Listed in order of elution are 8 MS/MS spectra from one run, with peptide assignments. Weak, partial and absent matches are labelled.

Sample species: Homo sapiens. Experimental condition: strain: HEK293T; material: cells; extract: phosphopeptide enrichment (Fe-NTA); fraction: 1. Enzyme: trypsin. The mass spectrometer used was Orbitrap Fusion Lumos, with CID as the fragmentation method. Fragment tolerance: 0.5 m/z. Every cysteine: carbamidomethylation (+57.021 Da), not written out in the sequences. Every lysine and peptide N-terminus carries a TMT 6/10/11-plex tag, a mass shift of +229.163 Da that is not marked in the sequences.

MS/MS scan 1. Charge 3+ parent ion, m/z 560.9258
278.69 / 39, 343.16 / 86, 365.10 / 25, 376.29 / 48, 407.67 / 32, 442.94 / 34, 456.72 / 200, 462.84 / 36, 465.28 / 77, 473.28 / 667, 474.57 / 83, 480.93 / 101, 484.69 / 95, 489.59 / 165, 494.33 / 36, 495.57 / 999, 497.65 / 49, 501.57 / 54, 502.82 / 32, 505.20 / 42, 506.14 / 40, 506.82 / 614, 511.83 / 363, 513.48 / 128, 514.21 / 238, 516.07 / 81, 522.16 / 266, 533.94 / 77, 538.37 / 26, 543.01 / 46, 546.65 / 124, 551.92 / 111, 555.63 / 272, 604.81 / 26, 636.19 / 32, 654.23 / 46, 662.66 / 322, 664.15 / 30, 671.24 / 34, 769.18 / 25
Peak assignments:
ion	m/z
b4-H3PO4^2	343.16
b5-H3PO4^2	407.67
b5^2	456.72
y2	473.28
y6^2 or b6^2	514.21
b7-H3PO4^2	555.63
y4	769.18
Potential peptides: {"RTS(ph)EEDT(ph)PK": 0.70, "RT(ph)SEEDT(ph)PK": 0.30}

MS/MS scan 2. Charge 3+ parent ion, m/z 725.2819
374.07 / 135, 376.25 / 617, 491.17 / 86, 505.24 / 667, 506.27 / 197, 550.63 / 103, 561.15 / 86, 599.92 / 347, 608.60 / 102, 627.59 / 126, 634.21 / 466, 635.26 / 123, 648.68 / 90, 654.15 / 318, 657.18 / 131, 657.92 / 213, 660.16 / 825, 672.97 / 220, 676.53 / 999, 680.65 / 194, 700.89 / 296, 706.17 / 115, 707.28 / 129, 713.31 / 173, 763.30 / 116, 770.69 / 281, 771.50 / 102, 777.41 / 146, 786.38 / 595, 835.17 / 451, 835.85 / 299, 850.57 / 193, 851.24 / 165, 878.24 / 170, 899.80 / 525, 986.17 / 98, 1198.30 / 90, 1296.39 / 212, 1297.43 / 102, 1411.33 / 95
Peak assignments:
ion	m/z
y1	376.25
y2	505.24
y2 M+1	506.27
b3	561.15
b8-H3PO4^2	599.92
y3	634.21
y3 M+1	635.26
b8^2	648.68
b9-H3PO4^2	657.18
b9^2	706.17
y4	763.30
b10^2	770.69
b11-H3PO4^2	786.38
b11^2	835.17
b12-H3PO4^2	851.24
y5	878.24
b12^2	899.80
b6	986.17
b8-H3PO4	1198.30
b8	1296.39
b8 M+1	1297.43
b9	1411.33
Potential peptides: {"SEDES(ph)ET(ph)EDEEEK": 0.85, "S(ph)EDES(ph)ETEDEEEK": 0.05}

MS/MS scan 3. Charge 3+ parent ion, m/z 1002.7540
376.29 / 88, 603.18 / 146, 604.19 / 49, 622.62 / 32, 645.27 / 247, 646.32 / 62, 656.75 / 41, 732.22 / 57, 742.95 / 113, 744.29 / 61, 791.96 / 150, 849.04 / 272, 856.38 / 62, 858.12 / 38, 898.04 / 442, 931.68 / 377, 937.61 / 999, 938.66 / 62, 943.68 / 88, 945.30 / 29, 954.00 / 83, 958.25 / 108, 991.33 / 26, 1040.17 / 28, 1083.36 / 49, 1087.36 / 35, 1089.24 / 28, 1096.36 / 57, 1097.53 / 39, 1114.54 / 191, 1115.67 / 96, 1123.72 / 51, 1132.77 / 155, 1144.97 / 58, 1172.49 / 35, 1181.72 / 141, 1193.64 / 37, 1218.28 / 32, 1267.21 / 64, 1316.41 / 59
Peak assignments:
ion	m/z
y1	376.29
b3	603.18
b3 M+1	604.19
y4	645.27
y4 M+1	646.32
b9-H3PO4^2	656.75
b4	732.22
b11-H3PO4^2	742.95
y5	744.29
b11^2	791.96
b13-H3PO4^2	898.04
b13-H2O^2	937.61
b6	958.25
b17-H3PO4^2	1083.36
b7	1087.36
y9	1114.54
y9 M+1	1115.67
b18-H3PO4^2	1132.77
b18-H2O^2	1172.49
b18^2	1181.72
b21-H3PO4^2	1267.21
Potential peptides: {"EEDEPEERS(ph)GDET(ph)PGSEVPGDK": 0.85, "EEDEPEERS(ph)GDETPGS(ph)EVPGDK": 0.10}

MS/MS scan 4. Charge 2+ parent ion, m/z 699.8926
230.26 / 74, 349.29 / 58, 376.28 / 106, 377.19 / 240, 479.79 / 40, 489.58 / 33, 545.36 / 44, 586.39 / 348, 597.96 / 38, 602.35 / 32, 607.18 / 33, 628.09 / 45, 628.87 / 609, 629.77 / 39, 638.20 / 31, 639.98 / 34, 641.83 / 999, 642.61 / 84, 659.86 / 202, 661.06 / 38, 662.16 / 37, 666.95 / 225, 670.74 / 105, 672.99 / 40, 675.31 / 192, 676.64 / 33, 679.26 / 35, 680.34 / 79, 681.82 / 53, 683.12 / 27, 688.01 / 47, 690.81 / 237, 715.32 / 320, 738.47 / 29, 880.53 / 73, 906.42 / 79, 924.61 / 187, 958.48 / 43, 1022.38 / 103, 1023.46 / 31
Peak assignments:
ion	m/z
a1	349.29
y1	376.28
b1	377.19
b3	545.36
y3	586.39
p-H2O^2	690.81
b5-H3PO4	715.32
y7-H3PO4	924.61
y7	1022.38
b7	1023.46
Potential peptides: {"FPATS(ph)PLK": 0.65, "FPAT(ph)SPLK": 0.30}

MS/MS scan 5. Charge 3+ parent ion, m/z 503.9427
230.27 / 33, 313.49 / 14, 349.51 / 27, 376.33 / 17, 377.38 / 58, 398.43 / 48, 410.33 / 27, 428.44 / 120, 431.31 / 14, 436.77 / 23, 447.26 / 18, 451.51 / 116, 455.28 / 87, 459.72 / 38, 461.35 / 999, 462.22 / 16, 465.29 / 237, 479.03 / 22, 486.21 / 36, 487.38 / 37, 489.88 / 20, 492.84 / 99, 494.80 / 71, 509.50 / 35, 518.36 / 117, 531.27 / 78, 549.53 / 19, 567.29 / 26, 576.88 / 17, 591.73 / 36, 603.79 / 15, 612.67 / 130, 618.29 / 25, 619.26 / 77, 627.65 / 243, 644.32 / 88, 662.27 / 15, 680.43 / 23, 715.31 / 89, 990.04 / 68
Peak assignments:
ion	m/z
b1	377.38
y6^2	398.43
b7^2	492.84
y10-H3PO4^2	518.36
b3	531.27
y10^2	567.29
b10-H3PO4^2	619.26
b4	644.32
b5	715.31
Potential peptides: {"FPGLALRPSS(ph)R": 0.60, "FPGLALRPS(ph)SR": 0.40}

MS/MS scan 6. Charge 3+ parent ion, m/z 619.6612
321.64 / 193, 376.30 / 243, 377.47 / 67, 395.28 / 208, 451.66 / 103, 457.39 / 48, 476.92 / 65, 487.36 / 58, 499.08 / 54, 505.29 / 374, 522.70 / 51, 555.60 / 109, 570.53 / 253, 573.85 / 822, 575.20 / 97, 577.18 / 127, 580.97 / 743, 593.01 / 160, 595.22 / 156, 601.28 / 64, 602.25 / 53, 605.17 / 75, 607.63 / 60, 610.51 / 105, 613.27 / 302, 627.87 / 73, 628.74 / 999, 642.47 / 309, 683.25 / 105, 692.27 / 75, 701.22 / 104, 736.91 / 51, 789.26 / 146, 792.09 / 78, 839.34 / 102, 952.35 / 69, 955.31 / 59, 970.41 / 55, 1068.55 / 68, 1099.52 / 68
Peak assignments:
ion	m/z
y3^2	321.64
y1	376.30
y1 M+1	377.47
y4^2	395.28
y5^2	451.66
b2	457.39
y2-H2O	487.36
y2	505.29
y7^2	573.85
b4-H3PO4	613.27
b9-H3PO4^2	627.87
y3	642.47
a4	683.25
y9^2	701.22
y4	789.26
b6	955.31
b7-H3PO4	970.41
b7	1068.55
Potential peptides: {"NLSS(ph)PFIFHEK": 0.80, "NLS(ph)SPFIFHEK": 0.20}

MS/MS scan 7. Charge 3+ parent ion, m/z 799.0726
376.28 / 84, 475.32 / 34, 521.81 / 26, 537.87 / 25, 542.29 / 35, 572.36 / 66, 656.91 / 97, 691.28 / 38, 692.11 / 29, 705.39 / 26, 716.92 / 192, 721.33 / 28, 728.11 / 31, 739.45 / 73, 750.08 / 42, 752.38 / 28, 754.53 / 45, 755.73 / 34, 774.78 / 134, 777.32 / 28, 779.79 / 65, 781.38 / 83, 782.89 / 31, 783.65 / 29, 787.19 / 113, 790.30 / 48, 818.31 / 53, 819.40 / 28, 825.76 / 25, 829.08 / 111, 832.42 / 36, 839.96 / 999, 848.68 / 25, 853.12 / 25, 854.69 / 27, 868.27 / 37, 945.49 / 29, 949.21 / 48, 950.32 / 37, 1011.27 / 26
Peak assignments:
ion	m/z
y1	376.28
y2	475.32
y3	572.36
b9^2	656.91
b4	705.39
y4-H2O	721.33
y4	739.45
b5	818.31
b5 M+1	819.40
b12^2	829.08
y5	868.27
Potential peptides: {"QALYLMFDTSQES(ph)PVK": 0.90}

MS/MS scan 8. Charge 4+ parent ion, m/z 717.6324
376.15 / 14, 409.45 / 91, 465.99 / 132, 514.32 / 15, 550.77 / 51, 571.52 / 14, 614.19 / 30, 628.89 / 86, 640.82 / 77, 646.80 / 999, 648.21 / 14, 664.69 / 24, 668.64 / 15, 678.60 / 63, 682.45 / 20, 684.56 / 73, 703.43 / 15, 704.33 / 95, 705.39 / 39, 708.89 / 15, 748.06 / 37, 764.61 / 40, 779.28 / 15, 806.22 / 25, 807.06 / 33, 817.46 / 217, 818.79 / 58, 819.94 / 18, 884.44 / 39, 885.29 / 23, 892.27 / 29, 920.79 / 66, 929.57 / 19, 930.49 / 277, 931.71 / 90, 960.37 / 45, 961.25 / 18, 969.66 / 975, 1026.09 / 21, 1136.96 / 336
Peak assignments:
ion	m/z
b5^2	409.45
b6^2	465.99
y10^2	550.77
y11^2	628.89
y19^3	646.80
y13-H3PO4^2	664.69
y20^3	684.56
b4	704.33
b4 M+1	705.39
b13-H2O^2	748.06
y14^2	764.61
b5	817.46
b15^2	884.44
y17^2	892.27
b6	930.49
y19-H2O^2	960.37
y19^2	969.66
y20^2	1026.09
b20^2	1136.96
Potential peptides: {"FITLLLPGGAQTAVRPGS(ph)PSTSTMR": 0.90}